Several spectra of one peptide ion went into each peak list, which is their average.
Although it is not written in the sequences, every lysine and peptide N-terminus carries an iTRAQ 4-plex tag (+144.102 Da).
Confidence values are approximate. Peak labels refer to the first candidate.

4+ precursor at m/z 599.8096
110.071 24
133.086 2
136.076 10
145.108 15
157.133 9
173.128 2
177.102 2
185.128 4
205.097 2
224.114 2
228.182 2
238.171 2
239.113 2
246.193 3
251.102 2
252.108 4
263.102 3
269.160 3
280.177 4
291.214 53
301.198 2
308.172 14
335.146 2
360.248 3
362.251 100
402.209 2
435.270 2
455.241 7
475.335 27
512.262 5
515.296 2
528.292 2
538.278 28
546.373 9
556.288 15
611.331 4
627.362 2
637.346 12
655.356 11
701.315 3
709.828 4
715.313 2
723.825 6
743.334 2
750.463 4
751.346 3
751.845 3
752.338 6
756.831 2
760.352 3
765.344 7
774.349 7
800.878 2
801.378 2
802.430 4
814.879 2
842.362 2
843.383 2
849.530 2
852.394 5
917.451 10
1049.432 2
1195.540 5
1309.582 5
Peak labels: 291.214 is y1, 362.251 is y2, 475.335 is y3, 238.171 is y3^2+, 546.373 is y4, 750.463 is y6, 849.530 is y7, 308.172 is b1, 455.241 is b2, 556.288 is b3, 655.356 is b4, 802.430 is b5, 917.451 is b6, 1195.540 is b8, 1309.582 is b9, 723.825 is b10^2+, 774.349 is b11^2+, 852.394 is b13^2+, 538.278 is b3-18, 637.346 is b4-18, 715.313 is b10-17^2+, 765.344 is b11-18^2+, 814.879 is b12-18^2+, 843.383 is b13-18^2+, 280.177 is a1, 528.292 is a3, 627.362 is a4, 157.133 is int AL-28, 177.102 is int GF-28, 185.128 is int AL, 205.097 is int GF, 224.114 is int NH-28, 239.113 is int HT, 252.108 is int NH, 263.102 is int FD, 110.071 is imm H, 136.076 is imm Y, 145.108 is intact tag
Likeliest peptide: YFTVFDYDNHTVGFALAK - confident, 99%
Theoretical neutral mass: 2395.2092 Da | Matched intensity: 86% | Bonds covered: 16 of 17

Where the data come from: Sample: Plasmodium falciparum. Frag. method: HCD.